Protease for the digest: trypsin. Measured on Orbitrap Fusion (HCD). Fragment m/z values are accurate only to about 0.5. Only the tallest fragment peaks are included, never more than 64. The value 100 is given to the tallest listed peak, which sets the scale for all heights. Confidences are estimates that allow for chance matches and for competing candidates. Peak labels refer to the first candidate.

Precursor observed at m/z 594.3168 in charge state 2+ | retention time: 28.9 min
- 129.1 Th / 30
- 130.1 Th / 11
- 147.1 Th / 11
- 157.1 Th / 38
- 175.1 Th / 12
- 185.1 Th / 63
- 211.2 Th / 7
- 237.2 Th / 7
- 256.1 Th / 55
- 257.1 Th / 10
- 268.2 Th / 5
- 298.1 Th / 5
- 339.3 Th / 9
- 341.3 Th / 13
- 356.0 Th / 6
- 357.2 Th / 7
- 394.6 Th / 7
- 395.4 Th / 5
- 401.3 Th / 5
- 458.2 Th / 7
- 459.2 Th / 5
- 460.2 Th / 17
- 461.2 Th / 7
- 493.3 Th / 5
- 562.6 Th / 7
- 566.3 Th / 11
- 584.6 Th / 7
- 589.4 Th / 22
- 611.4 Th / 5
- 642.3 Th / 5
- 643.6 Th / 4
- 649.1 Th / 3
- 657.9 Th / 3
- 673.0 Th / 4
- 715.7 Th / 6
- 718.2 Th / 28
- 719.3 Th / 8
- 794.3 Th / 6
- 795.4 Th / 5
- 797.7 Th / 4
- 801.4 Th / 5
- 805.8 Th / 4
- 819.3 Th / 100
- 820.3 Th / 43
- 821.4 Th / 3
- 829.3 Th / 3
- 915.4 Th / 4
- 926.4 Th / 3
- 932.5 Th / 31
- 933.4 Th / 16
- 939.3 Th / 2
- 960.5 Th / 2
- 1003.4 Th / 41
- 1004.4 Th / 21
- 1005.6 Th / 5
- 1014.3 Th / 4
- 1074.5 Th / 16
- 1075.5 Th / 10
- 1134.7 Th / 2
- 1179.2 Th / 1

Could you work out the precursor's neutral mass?
The neutral mass is 1186.619 Da, from (m/z − 1.00728) × 2.

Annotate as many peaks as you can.
175.1: y1, 460.2: y4, 589.4: y5, 718.2: y6, 819.3: y7, 932.5: y8, 1003.4: y9, 1074.5: y10, 185.1: b2, 256.1: b3, 801.4: y7-H2O, 915.4: y8-NH3, 341.3: a4, 157.1: a2 or y1-H2O, 461.2: y4 iso1, 719.3: y6 iso1, 820.3: y7 iso1, 933.4: y8 iso1, 1004.4: y9 iso1, 1075.5: y10 iso1

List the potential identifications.
LAAITEEGVER - 99%

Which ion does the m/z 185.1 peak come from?
The peak at m/z 185.1 is assigned to b2, which represents the first 2 residues (LA), charge 1+.

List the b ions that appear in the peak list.
b2 and b3.